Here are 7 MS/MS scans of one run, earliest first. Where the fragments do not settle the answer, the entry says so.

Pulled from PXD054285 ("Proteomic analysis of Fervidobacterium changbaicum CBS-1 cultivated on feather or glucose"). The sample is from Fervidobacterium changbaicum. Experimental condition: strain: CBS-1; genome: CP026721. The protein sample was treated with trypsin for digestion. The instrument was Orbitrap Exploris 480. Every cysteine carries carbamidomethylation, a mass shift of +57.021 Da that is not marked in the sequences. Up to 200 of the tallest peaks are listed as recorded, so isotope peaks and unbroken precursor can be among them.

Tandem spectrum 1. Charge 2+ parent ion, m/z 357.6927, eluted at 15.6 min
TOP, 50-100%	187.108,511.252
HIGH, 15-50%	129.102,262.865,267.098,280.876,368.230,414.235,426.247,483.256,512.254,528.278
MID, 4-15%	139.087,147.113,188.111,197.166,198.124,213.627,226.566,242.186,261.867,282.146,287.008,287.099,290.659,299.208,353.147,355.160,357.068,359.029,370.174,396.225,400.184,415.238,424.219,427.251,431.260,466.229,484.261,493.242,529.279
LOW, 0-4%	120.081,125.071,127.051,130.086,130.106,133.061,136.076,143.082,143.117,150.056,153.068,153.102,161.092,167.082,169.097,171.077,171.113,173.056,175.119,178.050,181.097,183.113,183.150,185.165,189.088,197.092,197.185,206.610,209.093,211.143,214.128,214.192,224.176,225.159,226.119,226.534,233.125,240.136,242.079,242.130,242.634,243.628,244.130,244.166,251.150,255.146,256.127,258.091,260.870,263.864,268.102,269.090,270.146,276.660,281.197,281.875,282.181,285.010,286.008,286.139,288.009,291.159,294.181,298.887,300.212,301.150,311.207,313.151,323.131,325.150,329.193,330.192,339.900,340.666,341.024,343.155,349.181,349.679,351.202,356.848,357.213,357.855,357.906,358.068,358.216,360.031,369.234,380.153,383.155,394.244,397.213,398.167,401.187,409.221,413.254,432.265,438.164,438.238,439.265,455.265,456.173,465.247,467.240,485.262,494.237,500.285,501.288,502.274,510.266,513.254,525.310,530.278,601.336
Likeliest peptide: KLGDNPA
Certainty: 0.75
Also possible: nothing close
Identified fragments: 187.108 [y2]; 301.150 [y3]; 242.186 [b2]; 299.208 [b3]; 414.235 [b4]; 528.278 [b5]; 169.097 [y2-H2O]; 398.167 [y4-H2O]; 456.173 [y5-NH3]; 224.176 [b2-H2O]; 225.159 [b2-NH3]; 281.197 [b3-H2O]; 282.181 [b3-NH3]; 396.225 [b4-H2O]; 397.213 [b4-NH3]; 510.266 [b5-H2O]; 511.252 [b5-NH3]; 256.127 [b5-NH3^2+]; 214.192 [a2]; 500.285 [a5]; 349.181 [precursor-NH3^2+]; 286.139 [int LGD]; 287.099 [int GDN]; 400.184 [int LGDN]; 188.111 [y2 iso1]; 300.212 [b3 iso1]; 349.679 [precursor-NH3^2+ iso1]; 401.187 [int LGDN iso1]; 415.238 [b4 iso1]; 501.288 [a5 iso1]; 512.254 [b5-NH3 iso1]; 513.254 [b5-NH3 iso2]; 529.279 [b5 iso1]; 530.278 [b5 iso2]

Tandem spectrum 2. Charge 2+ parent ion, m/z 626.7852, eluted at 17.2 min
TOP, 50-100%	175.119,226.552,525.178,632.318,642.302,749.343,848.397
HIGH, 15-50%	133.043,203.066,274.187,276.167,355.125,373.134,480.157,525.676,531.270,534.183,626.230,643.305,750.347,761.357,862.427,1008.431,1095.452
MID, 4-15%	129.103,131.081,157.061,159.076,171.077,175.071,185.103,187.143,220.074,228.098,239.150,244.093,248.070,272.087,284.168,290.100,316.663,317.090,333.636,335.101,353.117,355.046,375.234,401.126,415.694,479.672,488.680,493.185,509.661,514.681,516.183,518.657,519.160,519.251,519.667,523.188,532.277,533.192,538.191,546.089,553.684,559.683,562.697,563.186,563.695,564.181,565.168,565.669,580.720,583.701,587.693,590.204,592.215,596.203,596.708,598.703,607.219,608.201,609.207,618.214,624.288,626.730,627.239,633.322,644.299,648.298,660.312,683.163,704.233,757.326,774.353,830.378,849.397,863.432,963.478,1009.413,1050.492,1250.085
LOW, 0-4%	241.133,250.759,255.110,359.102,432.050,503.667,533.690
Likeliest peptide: SDSTITENETR
Certainty: 0.99
Also possible: nothing close
Cleavages seen: 8 of 10
Identified fragments: 175.119 [y1]; 276.167 [y2]; 519.251 [y4]; 648.298 [y5]; 749.343 [y6]; 862.427 [y7]; 963.478 [y8]; 203.066 [b2]; 290.100 [b3]; 272.087 [b3-H2O]; 373.134 [b4-H2O]; 175.071 [a2]; 750.347 [y6 iso1]; 863.432 [y7 iso1]

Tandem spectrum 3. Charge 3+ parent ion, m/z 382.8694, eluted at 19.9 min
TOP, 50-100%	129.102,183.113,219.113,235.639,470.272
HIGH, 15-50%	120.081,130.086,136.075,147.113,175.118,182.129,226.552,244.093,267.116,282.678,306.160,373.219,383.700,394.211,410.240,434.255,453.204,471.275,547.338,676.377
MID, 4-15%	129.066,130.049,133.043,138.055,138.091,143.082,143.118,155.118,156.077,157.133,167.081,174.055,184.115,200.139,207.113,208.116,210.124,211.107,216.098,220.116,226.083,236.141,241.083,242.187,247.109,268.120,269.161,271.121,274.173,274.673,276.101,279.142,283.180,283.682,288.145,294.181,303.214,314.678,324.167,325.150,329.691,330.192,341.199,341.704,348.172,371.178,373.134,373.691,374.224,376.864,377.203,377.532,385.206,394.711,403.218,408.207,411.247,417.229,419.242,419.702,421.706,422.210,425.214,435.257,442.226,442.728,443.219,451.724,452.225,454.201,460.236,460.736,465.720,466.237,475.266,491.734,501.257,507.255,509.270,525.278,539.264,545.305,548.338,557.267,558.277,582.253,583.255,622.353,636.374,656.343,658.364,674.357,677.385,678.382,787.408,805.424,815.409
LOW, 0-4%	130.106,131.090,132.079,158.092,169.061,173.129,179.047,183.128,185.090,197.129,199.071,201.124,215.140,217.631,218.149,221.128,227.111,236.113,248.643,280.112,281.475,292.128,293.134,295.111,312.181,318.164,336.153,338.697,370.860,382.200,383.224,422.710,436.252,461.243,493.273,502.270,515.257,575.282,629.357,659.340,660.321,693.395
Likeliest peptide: QVNEELMRK
Certainty: 0.99
Also possible: nothing close
Cleavages seen: 7 of 8
Identified fragments: 147.113 [y1]; 303.214 [y2]; 434.255 [y3]; 217.631 [y3^2+]; 547.338 [y4]; 274.173 [y4^2+]; 676.377 [y5]; 338.697 [y5^2+]; 805.424 [y6]; 403.218 [y6^2+]; 460.236 [y7^2+]; 129.102 [y1-H2O]; 130.086 [y1-NH3]; 417.229 [y3-NH3]; 329.691 [y5-H2O^2+]; 787.408 [y6-H2O]; 394.211 [y6-H2O^2+]; 451.724 [y7-NH3^2+]; 501.257 [y8-NH3^2+]; 210.124 [b2-H2O]; 211.107 [b2-NH3]; 324.167 [b3-H2O]; 325.150 [b3-NH3]; 453.204 [b4-H2O]; 582.253 [b5-H2O]; 200.139 [a2]; 376.864 [precursor-H2O^3+]; 373.134 [int NEE]; 130.106 [y1-H2O iso1]; 131.090 [y1-NH3 iso1]; 274.673 [y4^2+ iso1]; 330.192 [y5-H2O^2+ iso1]; 394.711 [y6-H2O^2+ iso1]; 435.257 [y3 iso1]; 452.225 [y7-NH3^2+ iso1]; 460.736 [y7^2+ iso1]; 548.338 [y4 iso1]; 583.255 [b5-H2O iso1]; 677.385 [y5 iso1]; 678.382 [y5 iso2]

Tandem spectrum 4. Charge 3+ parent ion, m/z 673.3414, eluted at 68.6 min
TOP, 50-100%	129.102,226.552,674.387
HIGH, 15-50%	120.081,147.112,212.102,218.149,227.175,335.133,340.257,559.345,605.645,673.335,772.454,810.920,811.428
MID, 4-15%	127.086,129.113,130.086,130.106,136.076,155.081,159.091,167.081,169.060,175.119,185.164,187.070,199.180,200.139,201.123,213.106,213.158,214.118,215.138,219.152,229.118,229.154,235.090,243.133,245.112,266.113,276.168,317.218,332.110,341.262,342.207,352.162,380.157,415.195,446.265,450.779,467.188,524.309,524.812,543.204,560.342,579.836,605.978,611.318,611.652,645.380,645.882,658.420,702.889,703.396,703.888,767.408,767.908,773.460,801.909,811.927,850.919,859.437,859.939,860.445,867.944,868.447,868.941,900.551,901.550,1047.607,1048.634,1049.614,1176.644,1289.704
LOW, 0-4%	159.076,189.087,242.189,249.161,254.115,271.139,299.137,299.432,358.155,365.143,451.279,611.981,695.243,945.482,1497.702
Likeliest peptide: EGPNSEDLEFKNVIEVAK
Certainty: 0.99
Also possible: nothing close
Cleavages seen: 16 of 17
Identified fragments: 147.112 [y1]; 218.149 [y2]; 317.218 [y3]; 446.265 [y4]; 559.345 [y5]; 658.420 [y6]; 772.454 [y7]; 900.551 [y8]; 450.779 [y8^2+]; 1047.607 [y9]; 524.309 [y9^2+]; 1176.644 [y10]; 645.380 [y11^2+]; 702.889 [y12^2+]; 767.408 [y13^2+]; 810.920 [y14^2+]; 867.944 [y15^2+]; 611.318 [y16^3+]; 187.070 [b2]; 129.102 [y1-H2O]; 130.086 [y1-NH3]; 200.139 [y2-H2O]; 201.123 [y2-NH3]; 579.836 [y10-H2O^2+]; 801.909 [y14-H2O^2+]; 859.437 [y15-NH3^2+]; 169.060 [b2-H2O]; 266.113 [b3-H2O]; 380.157 [b4-H2O]; 467.188 [b5-H2O]; 159.076 [a2]; 673.335 [precursor^3+]; 127.086 [int GP-CO]; 155.081 [int GP]; 185.164 [int VI-CO]; 212.102 [int PN]; 213.158 [int VI]; 214.118 [int NV]; 215.138 [int LE-CO]; 229.118 [int DL]; 243.133 [int LE]; 276.168 [int FK]; 299.137 [int PNS]; 332.110 [int SED]; 543.204 [int PNSED]; 120.081 [imm. F]; 130.106 [y1-H2O iso1]; 213.106 [int PN iso1]; 219.152 [y2 iso1]; 451.279 [y8^2+ iso1]; 524.812 [y9^2+ iso1]; 611.652 [y16^3+ iso1]; 611.981 [y16^3+ iso2]; 645.882 [y11^2+ iso1]; 703.396 [y12^2+ iso1]; 767.908 [y13^2+ iso1]; 773.460 [y7 iso1]; 811.428 [y14^2+ iso1]; 811.927 [y14^2+ iso2]; 859.939 [y15-NH3^2+ iso1]; 860.445 [y15-NH3^2+ iso2]; 868.447 [y15^2+ iso1]; 868.941 [y15^2+ iso2]; 901.550 [y8 iso1]

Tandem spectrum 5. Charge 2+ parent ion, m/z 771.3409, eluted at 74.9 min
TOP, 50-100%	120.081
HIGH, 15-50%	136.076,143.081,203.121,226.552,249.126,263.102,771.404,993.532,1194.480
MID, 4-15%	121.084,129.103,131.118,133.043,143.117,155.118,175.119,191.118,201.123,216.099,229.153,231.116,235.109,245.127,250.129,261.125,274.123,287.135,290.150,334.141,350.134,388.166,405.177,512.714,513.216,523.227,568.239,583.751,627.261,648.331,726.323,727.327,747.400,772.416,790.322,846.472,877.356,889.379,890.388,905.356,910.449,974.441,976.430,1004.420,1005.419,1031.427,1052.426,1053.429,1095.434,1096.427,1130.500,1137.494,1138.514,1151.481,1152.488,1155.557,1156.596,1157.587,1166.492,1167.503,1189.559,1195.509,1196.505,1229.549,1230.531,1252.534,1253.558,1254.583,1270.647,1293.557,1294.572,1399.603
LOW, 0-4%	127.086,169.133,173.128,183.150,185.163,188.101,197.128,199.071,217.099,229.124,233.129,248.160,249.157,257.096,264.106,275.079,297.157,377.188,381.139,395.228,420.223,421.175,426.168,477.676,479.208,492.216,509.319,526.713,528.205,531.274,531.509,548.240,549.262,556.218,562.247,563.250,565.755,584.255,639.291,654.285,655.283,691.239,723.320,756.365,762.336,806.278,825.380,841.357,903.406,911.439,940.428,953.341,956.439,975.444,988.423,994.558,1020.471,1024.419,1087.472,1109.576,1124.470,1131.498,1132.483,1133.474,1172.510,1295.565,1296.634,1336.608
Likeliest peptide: AAFDYAM(ox)DHGVVMV
Certainty: 0.99
Also possible: nothing close
Cleavages seen: 8 of 13
Identified fragments: 249.126 [y2]; 756.365 [y7]; 903.406 [y8]; 974.441 [y9]; 1252.534 [y11]; 1399.603 [y12]; 143.081 [b2]; 290.150 [b3]; 405.177 [b4]; 568.239 [b5]; 1194.480 [b11]; 1293.557 [b12]; 231.116 [y2-H2O]; 910.449 [y9-CH4SO]; 956.439 [y9-H2O]; 1031.427 [b10-CH4SO]; 1166.492 [a11]; 762.336 [precursor-H2O^2+]; 334.141 [int AFD]; 350.134 [int DYA]; 426.168 [int FDY]; 120.081 [imm. F]; 136.076 [imm. Y]; 121.084 [imm. F iso1]; 250.129 [y2 iso1]; 975.444 [y9 iso1]; 1167.503 [a11 iso1]; 1294.572 [b12 iso1]; 1295.565 [b12 iso2]

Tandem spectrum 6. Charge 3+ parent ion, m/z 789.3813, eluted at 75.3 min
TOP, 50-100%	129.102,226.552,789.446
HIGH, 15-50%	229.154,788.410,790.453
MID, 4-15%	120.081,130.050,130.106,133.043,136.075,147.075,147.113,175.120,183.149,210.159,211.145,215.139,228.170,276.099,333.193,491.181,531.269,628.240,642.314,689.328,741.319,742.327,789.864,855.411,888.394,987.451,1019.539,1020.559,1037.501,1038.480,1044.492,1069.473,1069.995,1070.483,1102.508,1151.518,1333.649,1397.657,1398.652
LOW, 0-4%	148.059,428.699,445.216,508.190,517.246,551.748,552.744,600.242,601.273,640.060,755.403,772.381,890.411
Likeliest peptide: KVPDYDHIFVDVTM(ox)NQNWK with an M+1 precursor
Certainty: 0.90
Also possible: nothing close
Cleavages seen: 7 of 18
Identified fragments: 147.113 [y1]; 333.193 [y2]; 689.328 [y5]; 1151.518 [y9]; 1397.657 [y11]; 1069.473 [y17^2+]; 228.170 [b2]; 855.411 [b7]; 129.102 [y1-H2O]; 1333.649 [y11-CH4SO]; 210.159 [b2-H2O]; 211.145 [b2-NH3]; 120.081 [imm. F]; 136.075 [imm. Y]; 130.106 [y1-H2O iso1]; 1398.652 [y11 iso1]

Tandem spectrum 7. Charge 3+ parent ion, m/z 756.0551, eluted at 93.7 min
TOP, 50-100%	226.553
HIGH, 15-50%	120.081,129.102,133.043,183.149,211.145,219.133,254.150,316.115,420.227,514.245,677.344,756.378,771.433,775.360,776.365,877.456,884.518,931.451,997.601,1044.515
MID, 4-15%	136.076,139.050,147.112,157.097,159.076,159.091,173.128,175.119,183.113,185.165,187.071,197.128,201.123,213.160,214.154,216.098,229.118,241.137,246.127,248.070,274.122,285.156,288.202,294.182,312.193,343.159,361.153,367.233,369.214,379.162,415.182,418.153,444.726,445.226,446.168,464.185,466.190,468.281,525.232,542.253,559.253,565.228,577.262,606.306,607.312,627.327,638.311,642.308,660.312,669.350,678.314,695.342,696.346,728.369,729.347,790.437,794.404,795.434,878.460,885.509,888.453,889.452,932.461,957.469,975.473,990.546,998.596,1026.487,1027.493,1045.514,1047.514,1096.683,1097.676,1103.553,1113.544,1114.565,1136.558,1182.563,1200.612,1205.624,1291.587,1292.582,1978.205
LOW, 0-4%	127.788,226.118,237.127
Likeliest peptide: QIADNLGVTM(ox)SQLSIAWCLK with an M+2 precursor
Certainty: 0.90
Also possible: nothing close
Cleavages seen: 9 of 19
Identified fragments: 147.112 [y1]; 420.227 [y3]; 606.306 [y4]; 677.344 [y5]; 790.437 [y6]; 877.456 [y7]; 990.546 [y8]; 1205.624 [y10]; 542.253 [b5]; 129.102 [y1-H2O]; 660.312 [y5-NH3]; 525.232 [b5-NH3]; 638.311 [b6-NH3]; 695.342 [b7-NH3]; 794.404 [b8-NH3]; 214.154 [a2]; 133.043 [imm. C(cam)]; 159.091 [imm. W]; 607.312 [y4 iso1]; 696.346 [b7-NH3 iso1]; 878.460 [y7 iso1]